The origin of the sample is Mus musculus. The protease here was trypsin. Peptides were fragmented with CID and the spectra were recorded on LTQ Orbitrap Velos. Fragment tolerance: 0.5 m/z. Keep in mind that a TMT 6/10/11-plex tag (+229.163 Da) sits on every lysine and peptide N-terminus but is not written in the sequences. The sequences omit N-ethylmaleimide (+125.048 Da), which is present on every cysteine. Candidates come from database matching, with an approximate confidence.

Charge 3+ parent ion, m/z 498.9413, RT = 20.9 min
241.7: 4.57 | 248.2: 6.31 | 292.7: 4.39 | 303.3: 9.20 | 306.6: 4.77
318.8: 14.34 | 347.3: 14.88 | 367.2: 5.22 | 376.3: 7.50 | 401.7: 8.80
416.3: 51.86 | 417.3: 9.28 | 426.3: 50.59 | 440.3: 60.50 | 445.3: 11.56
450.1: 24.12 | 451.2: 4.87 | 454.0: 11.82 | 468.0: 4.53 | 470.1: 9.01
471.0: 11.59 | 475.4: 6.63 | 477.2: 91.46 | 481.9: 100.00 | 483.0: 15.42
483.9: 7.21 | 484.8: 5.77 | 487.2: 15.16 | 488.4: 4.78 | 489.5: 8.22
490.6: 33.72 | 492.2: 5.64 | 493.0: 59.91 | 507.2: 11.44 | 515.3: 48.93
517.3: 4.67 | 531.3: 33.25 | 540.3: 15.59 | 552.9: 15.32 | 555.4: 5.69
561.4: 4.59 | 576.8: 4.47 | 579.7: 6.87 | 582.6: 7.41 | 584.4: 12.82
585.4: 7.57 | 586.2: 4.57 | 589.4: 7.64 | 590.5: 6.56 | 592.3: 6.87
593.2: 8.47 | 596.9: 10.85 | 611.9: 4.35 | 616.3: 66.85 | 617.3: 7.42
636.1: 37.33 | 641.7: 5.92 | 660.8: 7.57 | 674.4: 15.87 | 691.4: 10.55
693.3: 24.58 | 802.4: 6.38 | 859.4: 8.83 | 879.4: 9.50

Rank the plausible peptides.
HDPGGWTVIQR
Posterior probability: 0.99

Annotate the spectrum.
mz,ion
303.3,y2+
318.8,b4++
347.3,b5++
367.2,b1+
401.7,y6++
416.3,y3+
417.3,y3+ 13C
440.3,b6++
481.9,b7-H2O++ or b2+
490.6,b7++
493.0,prec-H2O+++
507.2,y9++
515.3,y4+
531.3,b8-H2O++
540.3,b8++
596.9,b9++
616.3,y5+
617.3,y5+ 13C
636.1,b4+
660.8,b10++
693.3,b5+
802.4,y6+
859.4,y7+
879.4,b6+

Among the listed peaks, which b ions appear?
b1, b4, b5, b6, b7, b8, b9 and b10.

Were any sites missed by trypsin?
Zero.